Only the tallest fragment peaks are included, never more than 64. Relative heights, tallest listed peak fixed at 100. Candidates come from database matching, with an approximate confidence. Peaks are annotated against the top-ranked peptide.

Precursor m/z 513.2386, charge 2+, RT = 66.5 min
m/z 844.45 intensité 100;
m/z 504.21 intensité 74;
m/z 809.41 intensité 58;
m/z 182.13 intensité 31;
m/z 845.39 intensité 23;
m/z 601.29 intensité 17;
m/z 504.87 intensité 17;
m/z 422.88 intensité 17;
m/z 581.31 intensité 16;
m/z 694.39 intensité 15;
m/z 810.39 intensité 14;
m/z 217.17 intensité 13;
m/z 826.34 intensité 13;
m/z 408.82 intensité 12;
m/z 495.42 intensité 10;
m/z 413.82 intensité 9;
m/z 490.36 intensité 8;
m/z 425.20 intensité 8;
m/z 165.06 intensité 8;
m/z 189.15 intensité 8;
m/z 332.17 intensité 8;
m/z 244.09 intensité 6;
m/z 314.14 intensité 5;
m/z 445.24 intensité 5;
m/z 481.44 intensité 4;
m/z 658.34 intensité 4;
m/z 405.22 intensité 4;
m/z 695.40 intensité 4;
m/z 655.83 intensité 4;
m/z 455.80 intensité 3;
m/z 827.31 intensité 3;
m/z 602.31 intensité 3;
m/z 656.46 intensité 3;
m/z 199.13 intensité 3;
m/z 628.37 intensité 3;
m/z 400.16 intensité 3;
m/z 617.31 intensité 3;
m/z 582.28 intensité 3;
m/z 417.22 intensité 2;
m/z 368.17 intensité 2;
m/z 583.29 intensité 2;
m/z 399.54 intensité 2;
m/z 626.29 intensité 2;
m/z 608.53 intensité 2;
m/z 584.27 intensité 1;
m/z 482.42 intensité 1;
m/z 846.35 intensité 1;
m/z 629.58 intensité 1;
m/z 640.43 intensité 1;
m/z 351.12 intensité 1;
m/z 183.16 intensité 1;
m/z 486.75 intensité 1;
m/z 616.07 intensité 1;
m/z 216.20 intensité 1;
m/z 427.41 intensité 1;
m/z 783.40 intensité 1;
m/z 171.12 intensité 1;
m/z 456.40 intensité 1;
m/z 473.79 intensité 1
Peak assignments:
y1-NH3	165.06
y1	182.13
a2	189.15
b2-H2O	199.13
b2	217.17
b3-H2O	314.14
b3	332.17
y2	368.17
y6^2+	405.22
a4	417.22
b7^2+	422.88
y3	425.20
b4	445.24
y7^2+	455.80
precursor-H2O^2+	504.21
y4	581.31
y4 isotope	582.28
b5	601.29
b5 isotope	602.31
b6	658.34
y5	694.39
y5 isotope	695.40
y6	809.41
y6 isotope	810.39
b7-H2O	826.34
b7	844.45
b7 isotope	845.39
Peptide matches:
1) DTDLRGWY (99%)
Modifications: none | Formula: C46H64N12O15 | Theoretical neutral mass: 1024.4614 Da | Precursor error: +1.2 ppm | Explained intensity: 81% | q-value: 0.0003 | From protein: Uromodulin (UMOD, P07911) | Organism: Homo sapiens | Peptide ends: one end was not made by the enzyme

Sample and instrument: The sample analysed here came from Homo sapiens. Sample conditions: method: Orbitrap Fusion Lumos, chymotrypsin digest, CID. Digest: chymotrypsin. The experiment used CID for fragmentation. The fragment scans are low resolution (about ±0.5 m/z).